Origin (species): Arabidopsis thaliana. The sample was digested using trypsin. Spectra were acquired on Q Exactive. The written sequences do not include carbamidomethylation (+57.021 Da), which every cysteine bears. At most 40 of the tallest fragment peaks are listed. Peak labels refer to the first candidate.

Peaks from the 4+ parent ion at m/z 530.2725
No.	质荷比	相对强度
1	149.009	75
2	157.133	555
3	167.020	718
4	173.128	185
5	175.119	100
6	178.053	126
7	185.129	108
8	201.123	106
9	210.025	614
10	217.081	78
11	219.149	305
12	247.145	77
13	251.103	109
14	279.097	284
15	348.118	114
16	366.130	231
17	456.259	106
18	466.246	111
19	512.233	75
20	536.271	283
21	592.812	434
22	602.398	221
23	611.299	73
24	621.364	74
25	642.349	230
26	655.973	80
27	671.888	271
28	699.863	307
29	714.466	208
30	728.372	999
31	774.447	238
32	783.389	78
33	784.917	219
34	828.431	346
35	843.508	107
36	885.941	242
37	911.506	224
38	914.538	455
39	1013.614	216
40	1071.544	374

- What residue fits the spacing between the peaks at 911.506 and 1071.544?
  Observed 160.038, residue mass 160.031, matched to cysteine (C) with carbamidomethylation.

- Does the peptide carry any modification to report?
  No modifications to list.

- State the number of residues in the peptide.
  Its length is 19 residues.

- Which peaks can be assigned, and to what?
  175.119 = y1 +R; 602.398 = y5; 774.447 = y7 +GD; 911.506 = y8 +H; 456.259 = y8++; 1071.544 = y9 +C; 536.271 = y9++; 592.812 = y10++ +I; 642.349 = y11++ +V; 699.863 = y12++ +D; 728.372 = y13++ +G; 784.917 = y14++ +L; 828.431 = y15++ +S; 885.941 = y16++ +D; 185.129 = b2 +AL; 157.133 = a2; 173.128 = int. SL-CO; 201.123 = int. SL; 251.103 = int. YD-CO; 279.097 = int. YD; 348.118 = int. YDS-H2O; 366.130 = int. YDS

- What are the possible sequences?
  ALYDSLGDVICHGDKSVIR (confidence 99%)
Likely interfering peptide: VFTDIVAEGLQIKR [z=3] - 247.145 = b2; 714.466 = y6; 843.508 = y7; 914.538 = y8; 1013.614 = y9